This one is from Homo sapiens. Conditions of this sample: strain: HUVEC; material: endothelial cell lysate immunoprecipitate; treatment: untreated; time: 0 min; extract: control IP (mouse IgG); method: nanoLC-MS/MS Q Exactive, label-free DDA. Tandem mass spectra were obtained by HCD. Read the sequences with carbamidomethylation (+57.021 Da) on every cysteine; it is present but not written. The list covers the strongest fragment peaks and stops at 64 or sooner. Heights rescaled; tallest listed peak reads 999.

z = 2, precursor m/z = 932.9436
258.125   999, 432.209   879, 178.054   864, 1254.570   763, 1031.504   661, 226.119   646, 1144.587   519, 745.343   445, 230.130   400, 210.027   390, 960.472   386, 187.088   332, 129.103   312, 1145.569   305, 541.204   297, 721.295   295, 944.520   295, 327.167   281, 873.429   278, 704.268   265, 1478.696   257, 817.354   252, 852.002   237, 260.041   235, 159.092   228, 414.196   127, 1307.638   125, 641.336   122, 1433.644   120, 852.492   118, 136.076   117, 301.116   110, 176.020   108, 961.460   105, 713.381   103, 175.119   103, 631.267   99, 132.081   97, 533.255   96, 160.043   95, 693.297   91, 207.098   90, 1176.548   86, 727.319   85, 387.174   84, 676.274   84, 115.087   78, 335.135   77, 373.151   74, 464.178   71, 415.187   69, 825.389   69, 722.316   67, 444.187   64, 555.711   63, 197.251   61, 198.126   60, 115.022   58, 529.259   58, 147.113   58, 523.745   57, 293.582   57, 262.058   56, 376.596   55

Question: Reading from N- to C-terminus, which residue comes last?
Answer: Serine, i.e. S.

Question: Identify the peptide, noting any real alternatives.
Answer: AWEGNYLASKPDTPQTS
P(correct): 99%

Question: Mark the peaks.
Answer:
136.076	immonium Y
159.092	immonium W
198.126	internal-PQ-CO
207.098	y2
226.119	internal-PQ
230.130	a2
258.125	b2
301.116	internal-EGN
327.167	internal-TPQ
335.135	internal-GNY
373.151	internal-WEG
387.174	b3
414.196	y4-H2O
415.187	y4-NH3
432.209	y4
444.187	b4
464.178	internal-EGNY
533.255	y5
541.204	b5-NH3
631.267	y6-NH3
693.297	a6
704.268	b6-NH3
721.295	b6
727.319	y7-H2O
745.343	y7
817.354	b7-NH3
873.429	y8
960.472	y9
1031.504	y10
1144.587	y11
1307.638	y12
1433.644	b13
1478.696	y14

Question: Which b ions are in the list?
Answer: b2, b3, b4, b6 and b13.